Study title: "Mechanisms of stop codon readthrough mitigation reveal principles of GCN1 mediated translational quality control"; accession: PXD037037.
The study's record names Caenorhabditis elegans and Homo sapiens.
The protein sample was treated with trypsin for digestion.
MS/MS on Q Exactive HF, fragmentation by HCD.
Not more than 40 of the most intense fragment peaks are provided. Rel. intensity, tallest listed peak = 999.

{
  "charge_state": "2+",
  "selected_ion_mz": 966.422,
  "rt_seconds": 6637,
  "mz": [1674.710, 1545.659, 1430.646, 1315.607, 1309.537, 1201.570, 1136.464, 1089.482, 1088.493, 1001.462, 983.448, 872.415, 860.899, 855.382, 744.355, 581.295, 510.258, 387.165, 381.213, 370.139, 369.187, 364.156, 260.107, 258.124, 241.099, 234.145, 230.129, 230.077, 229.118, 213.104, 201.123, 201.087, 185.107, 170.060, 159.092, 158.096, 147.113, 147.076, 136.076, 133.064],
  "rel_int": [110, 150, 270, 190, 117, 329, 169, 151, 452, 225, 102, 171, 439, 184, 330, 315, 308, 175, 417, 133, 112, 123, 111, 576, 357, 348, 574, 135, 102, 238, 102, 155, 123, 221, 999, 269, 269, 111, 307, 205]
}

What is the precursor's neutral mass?
1930.829 Da, the result of (m/z minus 1.00728) times 2.

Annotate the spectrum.
147.113	y1
234.145	y2
381.213	y3
510.258	y4
581.295	y5
744.355	y6
872.415	y7
1001.462	y8
1088.493	y9
1201.570	y10
1315.607	y11
1430.646	y12
1545.659	y13
1674.710	y14
258.124	b2
387.165	b3
855.382	y7-NH3
983.448	y8-H2O
230.129	a2
201.087	internal-AE
201.123	internal-LS
230.077	internal-N[+0.9840]N
136.076	imm. Y
159.092	imm. W

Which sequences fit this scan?
WAEDN[+0.9840]NLSEQYAEFSK [good, 90%] or WAEDNN[+0.9840]LSEQYAEFSK [speculative, 5%]
Same sequence; the site is what is uncertain.

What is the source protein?
SXP/RAL-2 family protein Ani s 5-like cation-binding domain-containing protein (srlf-31, Q23614, Caenorhabditis elegans), residues 66 to 81.

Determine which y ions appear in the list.
y1, y2, y3, y4, y5, y6, y7, y8, y9, y10, y11, y12, y13 and y14.